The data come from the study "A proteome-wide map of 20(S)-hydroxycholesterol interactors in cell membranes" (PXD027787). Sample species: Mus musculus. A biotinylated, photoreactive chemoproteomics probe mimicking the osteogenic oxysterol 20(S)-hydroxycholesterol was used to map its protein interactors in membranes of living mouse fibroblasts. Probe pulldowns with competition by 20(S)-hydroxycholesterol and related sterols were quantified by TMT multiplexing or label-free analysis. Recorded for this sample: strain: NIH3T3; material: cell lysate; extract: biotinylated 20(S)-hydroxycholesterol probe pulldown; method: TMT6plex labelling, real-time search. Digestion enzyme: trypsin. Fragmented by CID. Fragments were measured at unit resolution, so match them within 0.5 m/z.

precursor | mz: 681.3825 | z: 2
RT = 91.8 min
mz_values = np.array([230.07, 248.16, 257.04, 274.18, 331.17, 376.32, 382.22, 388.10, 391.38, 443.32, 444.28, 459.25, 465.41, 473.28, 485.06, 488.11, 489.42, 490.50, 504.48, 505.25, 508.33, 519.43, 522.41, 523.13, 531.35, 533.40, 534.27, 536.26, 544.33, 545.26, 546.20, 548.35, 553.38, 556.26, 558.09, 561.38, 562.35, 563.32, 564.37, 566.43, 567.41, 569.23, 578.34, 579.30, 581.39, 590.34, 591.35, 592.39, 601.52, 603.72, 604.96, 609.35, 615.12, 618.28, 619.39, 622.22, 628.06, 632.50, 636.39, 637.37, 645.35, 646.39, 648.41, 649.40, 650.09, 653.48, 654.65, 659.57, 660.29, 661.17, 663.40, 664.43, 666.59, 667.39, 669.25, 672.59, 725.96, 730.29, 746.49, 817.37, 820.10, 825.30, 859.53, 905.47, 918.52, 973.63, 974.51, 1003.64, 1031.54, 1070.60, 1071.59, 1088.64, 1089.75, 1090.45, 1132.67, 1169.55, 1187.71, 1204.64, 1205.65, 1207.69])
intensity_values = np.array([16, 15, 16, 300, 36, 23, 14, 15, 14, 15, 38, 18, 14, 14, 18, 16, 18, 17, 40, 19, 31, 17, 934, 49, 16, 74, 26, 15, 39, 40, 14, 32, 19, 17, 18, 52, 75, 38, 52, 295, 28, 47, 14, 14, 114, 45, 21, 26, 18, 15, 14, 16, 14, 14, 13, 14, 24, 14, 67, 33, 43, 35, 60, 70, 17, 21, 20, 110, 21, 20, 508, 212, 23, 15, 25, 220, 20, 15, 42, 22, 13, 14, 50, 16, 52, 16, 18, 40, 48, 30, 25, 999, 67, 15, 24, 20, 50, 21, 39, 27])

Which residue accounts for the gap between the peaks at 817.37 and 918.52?
Measured gap 101.15 versus residue mass 101.05: a match to threonine (T).

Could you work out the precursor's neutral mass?
Multiplying (m/z − 1.00728) by 2 gives a neutral mass of 1360.750 Da.

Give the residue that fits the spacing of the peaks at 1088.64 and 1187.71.
The difference is 99.07, which corresponds to valine (V), residue mass 99.07.

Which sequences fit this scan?
(+229.16)-TLTSNLNDVR (confidence 99%)

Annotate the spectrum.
{"1088.64": "b8+", "274.18": "y2+", "672.59": "prec-H2O++", "1089.75": "b8+ 13C", "918.52": "y8+", "859.53": "b6+", "1187.71": "b9+", "1031.54": "y9+", "746.49": "b5+", "444.28": "b2+", "331.17": "b1+", "1070.60": "b8-H2O+", "817.37": "y7+"}

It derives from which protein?
Collectin-12 (Colec12, Q8K4Q8), residues 359 to 368.

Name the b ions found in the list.
b1, b2, b5, b6, b8 and b9.

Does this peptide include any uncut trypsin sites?
There are none.

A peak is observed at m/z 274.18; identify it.
Identity of m/z 274.18: y2+ - the last 2 residues (VR), charge 1+.